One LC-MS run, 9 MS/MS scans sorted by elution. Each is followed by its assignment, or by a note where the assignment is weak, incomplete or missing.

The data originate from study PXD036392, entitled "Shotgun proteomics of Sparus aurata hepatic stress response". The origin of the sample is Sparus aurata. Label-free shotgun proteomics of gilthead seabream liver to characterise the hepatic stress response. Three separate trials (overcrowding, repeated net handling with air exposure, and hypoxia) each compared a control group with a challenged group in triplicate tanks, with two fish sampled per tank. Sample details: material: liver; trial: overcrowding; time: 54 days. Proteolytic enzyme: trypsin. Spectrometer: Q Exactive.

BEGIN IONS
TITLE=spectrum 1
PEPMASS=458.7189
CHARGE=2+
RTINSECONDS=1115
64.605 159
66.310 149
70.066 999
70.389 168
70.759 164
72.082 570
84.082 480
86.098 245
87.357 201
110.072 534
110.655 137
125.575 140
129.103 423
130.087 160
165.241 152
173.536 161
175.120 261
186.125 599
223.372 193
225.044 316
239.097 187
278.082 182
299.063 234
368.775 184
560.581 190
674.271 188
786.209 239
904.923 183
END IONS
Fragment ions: 110.072 is Imm-H, 84.082 is Imm-K-NH3, 175.120 is y1
Best candidate: KHAEM(ox)ER (confidence 0.60)

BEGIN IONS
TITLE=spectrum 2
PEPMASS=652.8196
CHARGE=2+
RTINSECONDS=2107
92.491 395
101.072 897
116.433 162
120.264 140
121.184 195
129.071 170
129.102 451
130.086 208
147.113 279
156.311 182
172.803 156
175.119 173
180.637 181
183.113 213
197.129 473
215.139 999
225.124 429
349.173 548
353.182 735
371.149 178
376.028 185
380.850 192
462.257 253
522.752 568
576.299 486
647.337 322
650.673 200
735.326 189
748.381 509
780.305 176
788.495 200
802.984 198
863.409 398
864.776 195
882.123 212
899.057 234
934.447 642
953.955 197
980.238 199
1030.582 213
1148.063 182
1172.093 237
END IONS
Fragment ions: 215.139 is a2, 101.072 is Imm-Q, 353.182 is b3-H2O, 934.447 is y9, 522.752 is y10-H2O^2+, 349.173 is y3, 748.381 is y7, 576.299 is y5, 129.102 is y1-H2O, 225.124 is b2-H2O, 863.409 is y8, 647.337 is y6, 147.113 is y1, 462.257 is y4, 130.086 is y1-NH3
Best candidate: ELQADTANLSDK (confidence 0.99)

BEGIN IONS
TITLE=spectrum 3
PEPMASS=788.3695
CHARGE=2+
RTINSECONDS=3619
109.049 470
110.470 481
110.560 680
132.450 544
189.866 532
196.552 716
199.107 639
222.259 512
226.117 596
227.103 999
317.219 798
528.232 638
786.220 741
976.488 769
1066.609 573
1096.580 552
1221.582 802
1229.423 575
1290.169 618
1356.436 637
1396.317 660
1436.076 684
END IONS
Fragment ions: 1221.582 is y11, 317.219 is y3, 976.488 is y9, 226.117 is b3
Best candidate: AGPENMDTSLNEGLK (confidence 0.90)

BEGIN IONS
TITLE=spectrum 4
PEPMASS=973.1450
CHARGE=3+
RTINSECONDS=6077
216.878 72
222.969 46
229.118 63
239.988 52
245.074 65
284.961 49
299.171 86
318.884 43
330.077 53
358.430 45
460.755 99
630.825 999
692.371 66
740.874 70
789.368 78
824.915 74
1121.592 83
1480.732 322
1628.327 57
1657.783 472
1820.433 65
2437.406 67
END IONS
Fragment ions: 630.825 is y10^2+, 1657.783 is b16, 460.755 is y7^2+, 229.118 is b2
Best candidate: DLVAVMSAVRDGQEADPQDNNRVVYR (confidence 0.60)

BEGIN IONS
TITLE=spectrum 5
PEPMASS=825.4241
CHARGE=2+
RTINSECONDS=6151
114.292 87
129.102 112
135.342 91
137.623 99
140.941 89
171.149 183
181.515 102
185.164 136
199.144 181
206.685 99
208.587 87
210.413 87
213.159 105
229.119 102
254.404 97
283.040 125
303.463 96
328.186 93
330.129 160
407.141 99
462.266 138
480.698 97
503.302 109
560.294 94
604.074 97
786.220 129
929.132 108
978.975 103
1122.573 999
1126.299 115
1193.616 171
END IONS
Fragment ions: 1122.573 is y10, 171.149 is a2, 199.144 is b2, 1193.616 is y11, 330.129 is int EEA, 462.266 is y4, 229.119 is int VE, 328.186 is b3
Best candidate: VVEEAPSTFLDSVTR (confidence 0.90)

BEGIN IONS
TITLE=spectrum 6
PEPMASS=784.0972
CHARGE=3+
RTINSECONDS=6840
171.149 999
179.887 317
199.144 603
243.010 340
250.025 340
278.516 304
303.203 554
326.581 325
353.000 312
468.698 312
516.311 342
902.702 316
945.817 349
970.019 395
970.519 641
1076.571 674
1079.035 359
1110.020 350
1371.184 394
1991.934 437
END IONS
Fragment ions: 171.149 is a2, 1076.571 is y21^2+, 970.519 is y19^2+ isotope, 199.144 is b2, 303.203 is y3, 970.019 is y19^2+
Best candidate: VVVNGGVGIDHLDVPYINSVGVK (confidence 0.60)

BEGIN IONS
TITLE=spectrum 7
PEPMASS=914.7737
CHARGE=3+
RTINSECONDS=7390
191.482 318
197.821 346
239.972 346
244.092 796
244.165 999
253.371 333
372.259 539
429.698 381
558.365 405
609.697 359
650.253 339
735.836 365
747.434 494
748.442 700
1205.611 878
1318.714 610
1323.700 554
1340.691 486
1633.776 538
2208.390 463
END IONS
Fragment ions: 244.165 is y2, 1205.611 is y10, 1318.714 is y11, 372.259 is y3, 558.365 is y5
Best candidate: FGWTENDEGQIFIFNQEESVKPK (confidence 0.60)

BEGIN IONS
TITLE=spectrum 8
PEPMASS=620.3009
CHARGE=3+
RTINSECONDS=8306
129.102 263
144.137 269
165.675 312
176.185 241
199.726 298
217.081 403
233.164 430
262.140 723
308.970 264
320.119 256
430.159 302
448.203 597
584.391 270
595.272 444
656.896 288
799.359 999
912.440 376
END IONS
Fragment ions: 799.359 is y7, 262.140 is y2, 448.203 is y4, 595.272 is y5, 233.164 is a2, 912.440 is y8, 430.159 is int ADQD, 129.102 is y1-H2O
Best candidate: FIADQDASVIGFFADDK (confidence 0.90)

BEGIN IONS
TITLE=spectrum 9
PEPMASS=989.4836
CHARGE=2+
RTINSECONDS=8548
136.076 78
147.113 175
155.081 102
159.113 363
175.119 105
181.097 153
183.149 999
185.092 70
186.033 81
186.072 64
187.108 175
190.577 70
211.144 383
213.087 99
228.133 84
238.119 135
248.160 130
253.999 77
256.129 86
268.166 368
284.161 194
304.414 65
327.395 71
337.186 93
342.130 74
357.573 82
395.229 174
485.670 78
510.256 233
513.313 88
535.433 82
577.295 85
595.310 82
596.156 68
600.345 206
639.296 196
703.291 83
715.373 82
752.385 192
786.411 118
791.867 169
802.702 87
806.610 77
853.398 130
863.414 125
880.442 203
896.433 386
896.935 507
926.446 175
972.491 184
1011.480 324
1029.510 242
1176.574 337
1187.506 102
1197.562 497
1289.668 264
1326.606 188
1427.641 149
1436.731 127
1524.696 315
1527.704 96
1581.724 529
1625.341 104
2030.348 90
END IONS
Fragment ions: 1581.724 is y13, 896.935 is y15^2+ isotope, 1197.562 is y9, 896.433 is y15^2+, 268.166 is int PIG, 159.113 is a2, 1011.480 is y8, 1524.696 is y12, 510.256 is y4, 880.442 is y7, 639.296 is y5, 284.161 is b3, 752.385 is y6, 1326.606 is y10, 147.113 is y1, 187.108 is b2, 395.229 is y3, 1427.641 is y11, 238.119 is int GPT-H2O, 248.160 is y2, 863.414 is y7-NH3, 256.129 is int GPT, 595.310 is int PIGPTE
Best candidate: SVPIGPTEWMQLEDFTK (confidence 0.99)